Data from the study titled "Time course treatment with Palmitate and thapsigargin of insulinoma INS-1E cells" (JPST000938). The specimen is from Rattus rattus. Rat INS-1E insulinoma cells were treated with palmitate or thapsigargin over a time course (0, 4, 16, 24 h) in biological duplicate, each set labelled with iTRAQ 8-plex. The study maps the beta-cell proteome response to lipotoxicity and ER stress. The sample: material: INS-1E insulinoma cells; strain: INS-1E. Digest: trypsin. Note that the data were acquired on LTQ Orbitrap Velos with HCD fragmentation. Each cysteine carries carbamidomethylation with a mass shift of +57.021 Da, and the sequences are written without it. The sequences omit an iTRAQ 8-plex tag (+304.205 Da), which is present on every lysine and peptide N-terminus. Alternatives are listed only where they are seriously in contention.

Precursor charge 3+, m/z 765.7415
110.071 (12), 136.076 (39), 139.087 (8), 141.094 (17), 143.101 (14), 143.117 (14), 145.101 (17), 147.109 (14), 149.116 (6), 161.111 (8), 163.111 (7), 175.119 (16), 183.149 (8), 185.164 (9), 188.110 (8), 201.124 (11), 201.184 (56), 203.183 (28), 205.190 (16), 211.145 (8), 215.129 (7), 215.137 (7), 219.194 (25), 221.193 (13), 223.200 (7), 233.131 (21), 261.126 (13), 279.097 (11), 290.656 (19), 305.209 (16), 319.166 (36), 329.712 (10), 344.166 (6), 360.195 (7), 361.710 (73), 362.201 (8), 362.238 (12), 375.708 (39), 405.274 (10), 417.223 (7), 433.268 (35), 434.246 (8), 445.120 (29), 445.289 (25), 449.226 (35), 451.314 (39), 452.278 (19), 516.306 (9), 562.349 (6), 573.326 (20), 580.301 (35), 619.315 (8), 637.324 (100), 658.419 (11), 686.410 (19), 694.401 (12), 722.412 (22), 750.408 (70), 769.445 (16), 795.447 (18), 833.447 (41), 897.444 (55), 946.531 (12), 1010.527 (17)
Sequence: GAM[Oxidation]GIM[Oxidation]LVYDITNEK (confidence 99%)
Error: -3.7 ppm
Share of listed intensity explained: 45%
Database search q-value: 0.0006
Precursor neutral mass: 2294.203 Da
Residues the ladder does not order: G1-A2, V8-I11, N13-E14
Marked peaks:
immonium Y: 136.076
intact tag: 305.209
M[Oxidation]LV internal: 360.195
a2: 405.274
b2: 433.268
y1: 451.314
b3-CH4SO: 516.306
y2-H2O: 562.349
b4-CH4SO: 573.326
b3: 580.301
b4-H2O: 619.315
b4: 637.324
b5-CH4SO: 686.410
y3: 694.401
a5: 722.412
b5: 750.408
y4: 795.447
b6-CH4SO: 833.447
b6: 897.444
b7-CH4SO: 946.531
b7: 1010.527